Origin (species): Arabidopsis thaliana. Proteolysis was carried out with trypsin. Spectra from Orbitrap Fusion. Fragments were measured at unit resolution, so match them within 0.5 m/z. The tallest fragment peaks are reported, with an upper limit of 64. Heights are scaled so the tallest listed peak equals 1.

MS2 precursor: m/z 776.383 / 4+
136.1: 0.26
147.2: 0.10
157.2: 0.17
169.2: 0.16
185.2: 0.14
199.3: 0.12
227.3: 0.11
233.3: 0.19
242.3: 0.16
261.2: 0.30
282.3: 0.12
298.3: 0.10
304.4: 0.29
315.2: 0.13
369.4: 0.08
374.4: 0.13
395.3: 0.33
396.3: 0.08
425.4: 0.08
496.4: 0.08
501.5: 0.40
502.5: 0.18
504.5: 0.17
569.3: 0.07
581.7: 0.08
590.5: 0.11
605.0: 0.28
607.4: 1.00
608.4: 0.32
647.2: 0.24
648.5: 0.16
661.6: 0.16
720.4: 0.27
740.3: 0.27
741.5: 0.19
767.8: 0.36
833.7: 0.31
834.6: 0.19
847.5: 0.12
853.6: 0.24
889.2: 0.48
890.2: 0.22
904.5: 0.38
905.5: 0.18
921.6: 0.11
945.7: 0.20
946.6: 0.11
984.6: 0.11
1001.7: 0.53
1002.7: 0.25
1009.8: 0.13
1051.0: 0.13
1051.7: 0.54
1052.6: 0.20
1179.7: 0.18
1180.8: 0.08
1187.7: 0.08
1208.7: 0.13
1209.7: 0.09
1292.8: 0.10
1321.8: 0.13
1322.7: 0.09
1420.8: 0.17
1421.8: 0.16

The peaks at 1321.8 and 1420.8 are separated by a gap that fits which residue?
The residue mass of valine (V) is 99.1, which matches the gap of 99.0.

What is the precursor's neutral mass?
Computed: 3101.503 Da. Method: (m/z − 1.00728) × 4.

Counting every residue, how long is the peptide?
A total of 28 residues.

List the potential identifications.
ALIAALEHNC(+57.02)DLVNMSYGEPALLPDYGR [confident]

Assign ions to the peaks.
395.3	y3
607.4	y5
304.4	y5²⁺
720.4	y6
904.5	y8
1001.7	y9
501.5	y9²⁺
1187.7	y11
185.2	b2
298.3	b3
369.4	b4
1208.7	b11
605.0	b11²⁺
1321.8	b12
661.6	b12²⁺
1420.8	b13
767.8	b14²⁺
1051.7	b19²⁺
984.6	y9-NH3
157.2	a2 or y1-H2O
833.7	b15²⁺ or y7
136.1	imm Y
396.3	y3 iso1
608.4	y5 iso1
905.5	y8 iso1
1002.7	y9 iso1
1209.7	b11 iso1
1322.7	b12 iso1
1421.8	b13 iso1

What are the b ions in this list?
b2, b3, b4, b11, b12, b13, b14 and b19.

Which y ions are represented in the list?
y3, y5, y6, y8, y9 and y11.

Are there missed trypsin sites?
No missed cleavages.

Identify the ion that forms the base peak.
m/z 607.4 is due to y5, that is, the last 5 residues (PDYGR), charge 1+.